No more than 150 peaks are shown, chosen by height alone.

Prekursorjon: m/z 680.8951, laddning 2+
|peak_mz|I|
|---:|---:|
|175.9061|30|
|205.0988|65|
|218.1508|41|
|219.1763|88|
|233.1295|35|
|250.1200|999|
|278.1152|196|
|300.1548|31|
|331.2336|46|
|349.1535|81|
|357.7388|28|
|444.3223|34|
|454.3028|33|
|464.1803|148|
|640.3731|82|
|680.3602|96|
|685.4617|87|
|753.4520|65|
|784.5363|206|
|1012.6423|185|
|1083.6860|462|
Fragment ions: 218.1508 -> y2 | 331.2336 -> y3 | 444.3223 -> y4 | 685.4617 -> y6 | 784.5363 -> y7 | 1012.6423 -> y9 | 1083.6860 -> y10 | 278.1152 -> b2 | 349.1535 -> b3 | 464.1803 -> b4 | 250.1200 -> a2 | 300.1548 -> internal ADI | 454.3028 -> internal IVQL
Peptide: (+57.02)-GYADIVQLLLAK
Reliability: tentative, 60%
Alternative assignments: none found

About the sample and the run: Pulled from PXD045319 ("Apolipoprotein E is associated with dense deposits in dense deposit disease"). Sample source (organism): Homo sapiens. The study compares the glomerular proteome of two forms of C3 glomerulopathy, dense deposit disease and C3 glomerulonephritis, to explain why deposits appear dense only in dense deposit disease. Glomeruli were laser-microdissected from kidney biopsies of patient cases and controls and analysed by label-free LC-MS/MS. Sample conditions: material: laser-microdissected glomeruli (FFPE kidney biopsy); clinical group: C3 glomerulonephritis. The protein sample was treated with trypsin for digestion.